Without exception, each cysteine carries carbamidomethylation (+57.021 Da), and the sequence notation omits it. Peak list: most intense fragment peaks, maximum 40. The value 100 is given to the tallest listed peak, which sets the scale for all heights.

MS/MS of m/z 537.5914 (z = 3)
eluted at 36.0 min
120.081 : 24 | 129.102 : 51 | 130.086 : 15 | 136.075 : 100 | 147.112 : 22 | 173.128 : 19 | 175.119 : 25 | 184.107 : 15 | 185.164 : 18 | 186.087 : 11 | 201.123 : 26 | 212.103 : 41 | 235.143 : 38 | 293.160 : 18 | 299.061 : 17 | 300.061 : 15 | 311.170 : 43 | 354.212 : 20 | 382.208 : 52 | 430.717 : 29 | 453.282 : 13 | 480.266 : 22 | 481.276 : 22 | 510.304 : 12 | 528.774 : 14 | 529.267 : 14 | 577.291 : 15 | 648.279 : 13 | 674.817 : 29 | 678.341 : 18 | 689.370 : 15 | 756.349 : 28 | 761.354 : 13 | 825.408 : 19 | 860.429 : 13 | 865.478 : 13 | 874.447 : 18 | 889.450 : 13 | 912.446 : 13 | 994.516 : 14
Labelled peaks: 147.112 [y(1)]; 865.478 [y(7)]; 994.516 [y(8)]; 674.817 [y(11)(2+)]; 756.349 [y(12)(2+)]; 129.102 [y(1)-H2O]; 130.086 [y(1)-NH3]; 235.143 [a(2)]; 136.075 [imm Y]
Match: VYCGHEYTINNLK 90%
Chemical formula: C71H107N19O22S; Intensity explained: 33%; From protein: hydroxyacylglutathione hydrolase (100118152, A0A7M7G347); Order not shown by the fragments: C3-H5, Y7-L12

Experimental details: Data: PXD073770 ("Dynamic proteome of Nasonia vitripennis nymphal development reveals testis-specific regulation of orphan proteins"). Sample organism: Nasonia vitripennis. Protein digestion was performed with trypsin. Spectrometer: Q Exactive HF.